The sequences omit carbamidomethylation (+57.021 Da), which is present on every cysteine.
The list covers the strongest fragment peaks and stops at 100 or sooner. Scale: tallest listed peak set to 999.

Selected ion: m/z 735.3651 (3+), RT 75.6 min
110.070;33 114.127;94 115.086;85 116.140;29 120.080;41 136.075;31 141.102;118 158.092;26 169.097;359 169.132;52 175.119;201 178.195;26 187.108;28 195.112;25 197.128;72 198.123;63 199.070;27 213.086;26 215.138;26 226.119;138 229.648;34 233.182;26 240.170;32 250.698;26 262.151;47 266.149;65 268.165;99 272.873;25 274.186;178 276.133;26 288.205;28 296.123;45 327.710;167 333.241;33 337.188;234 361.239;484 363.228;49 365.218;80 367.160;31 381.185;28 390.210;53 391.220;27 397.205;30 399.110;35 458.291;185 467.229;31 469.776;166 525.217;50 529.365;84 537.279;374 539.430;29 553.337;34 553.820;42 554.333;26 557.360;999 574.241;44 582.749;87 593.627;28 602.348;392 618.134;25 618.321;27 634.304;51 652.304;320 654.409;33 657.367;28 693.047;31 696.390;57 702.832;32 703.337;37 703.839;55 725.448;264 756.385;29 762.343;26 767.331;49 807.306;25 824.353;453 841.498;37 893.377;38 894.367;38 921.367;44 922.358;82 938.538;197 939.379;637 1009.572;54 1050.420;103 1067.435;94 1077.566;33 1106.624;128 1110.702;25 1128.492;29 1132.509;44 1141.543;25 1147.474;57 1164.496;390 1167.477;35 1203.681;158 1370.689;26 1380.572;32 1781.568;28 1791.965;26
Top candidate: (+32.06)-VTGAPVPAVSEPQDGDDFQSR - probable
Molecular formula: C94H142[2H]4N26O35
Calculated monoisotopic mass: 2203.0695 Da
Mass error: +1.8 ppm
Taxon: Mus musculus
Neutral mass: 2203.073 Da
Stretches of unproven order: V1-T2, G3-A4, S10-E11
Labelled peaks:
y1: 175.119
y2: 262.151
y3: 390.210
y4: 537.279
y5: 652.304
y6: 767.331
y7: 824.353
y8: 939.379
y9: 1067.435
y10: 1164.496
y10^2: 582.749
y12: 1380.572
b2: 233.182
b4: 361.239
b5: 458.291
b6: 557.360
b7: 654.409
b8: 725.448
y1-17: 158.092
y8-18: 921.367
y8-17: 922.358
y9-17: 1050.420
y9-18^2: 525.217
y10-17: 1147.474
y10-17^2: 574.241
a4: 333.241
a6: 529.365
internal AP-28: 141.102
internal AP: 169.097
internal PV-28: 169.132
internal VS: 187.108
internal PV: 197.128
internal PQ-28: 198.123
internal PQ: 226.119
internal APV: 268.165
internal FQ: 276.133
internal APVP: 365.218
Imm-F: 120.080

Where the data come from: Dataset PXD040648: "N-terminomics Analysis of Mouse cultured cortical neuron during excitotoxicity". The sample was obtained from Mus musculus. Cleaved with trypsin. Instrument: LTQ Orbitrap (fragmentation by HCD).